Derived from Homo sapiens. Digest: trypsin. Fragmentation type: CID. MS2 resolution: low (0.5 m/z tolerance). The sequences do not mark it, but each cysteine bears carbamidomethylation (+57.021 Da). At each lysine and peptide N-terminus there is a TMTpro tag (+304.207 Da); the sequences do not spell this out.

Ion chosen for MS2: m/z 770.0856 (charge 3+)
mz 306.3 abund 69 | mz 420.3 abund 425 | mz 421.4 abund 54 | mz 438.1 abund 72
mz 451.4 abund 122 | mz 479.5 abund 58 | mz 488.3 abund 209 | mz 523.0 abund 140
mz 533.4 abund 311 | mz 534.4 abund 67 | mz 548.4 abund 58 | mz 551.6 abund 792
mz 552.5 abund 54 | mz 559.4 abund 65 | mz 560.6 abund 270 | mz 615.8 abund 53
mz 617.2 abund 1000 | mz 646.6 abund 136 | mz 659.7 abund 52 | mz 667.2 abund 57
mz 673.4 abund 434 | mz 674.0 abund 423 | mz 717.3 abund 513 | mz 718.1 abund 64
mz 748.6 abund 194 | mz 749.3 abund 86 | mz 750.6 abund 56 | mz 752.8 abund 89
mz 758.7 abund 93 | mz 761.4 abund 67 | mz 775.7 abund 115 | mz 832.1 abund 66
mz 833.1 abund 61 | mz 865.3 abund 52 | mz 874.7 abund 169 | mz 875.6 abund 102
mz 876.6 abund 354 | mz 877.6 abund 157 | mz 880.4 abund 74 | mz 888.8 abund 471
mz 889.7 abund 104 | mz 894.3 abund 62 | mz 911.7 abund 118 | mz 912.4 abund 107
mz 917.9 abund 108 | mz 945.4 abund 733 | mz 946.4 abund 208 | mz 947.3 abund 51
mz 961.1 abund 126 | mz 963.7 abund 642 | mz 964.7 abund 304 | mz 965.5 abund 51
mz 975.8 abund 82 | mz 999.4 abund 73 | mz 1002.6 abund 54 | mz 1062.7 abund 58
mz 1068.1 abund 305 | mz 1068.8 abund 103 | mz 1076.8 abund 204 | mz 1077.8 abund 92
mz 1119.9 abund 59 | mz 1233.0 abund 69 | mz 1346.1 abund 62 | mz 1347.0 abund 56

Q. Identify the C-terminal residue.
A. Arginine, i.e. R.

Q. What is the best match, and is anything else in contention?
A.
* DLLEVTSGLISDDIINMR | 0.99

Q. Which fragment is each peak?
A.
617.2	b9++
945.4	y17++ or b15++
963.7	y8
717.3	b11++
888.8	y16++ or b14++
673.4	b10++
420.3	y3
876.6	y7
533.4	y4 or b2
1068.1	b17++
964.7	y8 iso1
560.6	b8++
1076.8	y9
874.7	b5
877.6	y7 iso1
646.6	b3 or y5
775.7	b4
875.6	b5 iso1
758.7	y14-H2O++
1077.8	y9 iso1
975.8	b6
306.3	y2
1233.0	b9
1119.9	b8
1062.7	b7
421.4	y3 iso1

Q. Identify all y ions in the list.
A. y2, y3, y7, y8 and y9.